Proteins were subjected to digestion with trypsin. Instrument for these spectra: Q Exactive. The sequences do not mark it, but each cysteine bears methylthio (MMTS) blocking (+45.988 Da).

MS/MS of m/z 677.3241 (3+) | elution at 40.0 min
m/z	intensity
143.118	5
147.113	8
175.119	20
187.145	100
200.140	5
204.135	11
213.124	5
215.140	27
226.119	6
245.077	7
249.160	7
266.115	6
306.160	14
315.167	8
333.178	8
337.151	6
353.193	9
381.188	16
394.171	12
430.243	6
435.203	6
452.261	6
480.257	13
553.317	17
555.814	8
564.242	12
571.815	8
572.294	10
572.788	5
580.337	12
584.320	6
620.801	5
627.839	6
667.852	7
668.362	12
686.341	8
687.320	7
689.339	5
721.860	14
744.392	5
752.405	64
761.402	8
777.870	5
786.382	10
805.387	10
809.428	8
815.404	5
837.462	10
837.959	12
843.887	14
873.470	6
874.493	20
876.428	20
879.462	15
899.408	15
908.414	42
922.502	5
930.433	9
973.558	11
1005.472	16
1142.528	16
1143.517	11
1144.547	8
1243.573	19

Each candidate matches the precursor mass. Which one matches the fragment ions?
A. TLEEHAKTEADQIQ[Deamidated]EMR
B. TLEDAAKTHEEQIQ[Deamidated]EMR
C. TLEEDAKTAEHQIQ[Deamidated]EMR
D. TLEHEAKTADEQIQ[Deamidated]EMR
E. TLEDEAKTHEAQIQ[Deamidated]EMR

The answer is E, TLEDEAKTHEAQIQ[Deamidated]EMR. Matched b and y ions per candidate: 9 for A, 9 for B, 12 for C, 9 for D and 15 for E.

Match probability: 90%
Other candidates: TLEDEAKTHEAQ[Deamidated]IQEMR (5%)
Matched peaks, taking the likeliest candidate: y1 = 175.119, a2 = 187.145, int. AK = 200.140, b2 = 215.140, int. ED = 245.077, y2 = 306.160, y3 = 435.203, y4 = 564.242, y11++ = 686.341, y12++ = 721.860, y13-NH3++ = 777.870, y13++ = 786.382, y6 = 805.387, y14++ = 843.887, y7 = 876.428, y15-H2O++ = 899.408, y15++ = 908.414, y8 = 1005.472, y9 = 1142.528, y10 = 1243.573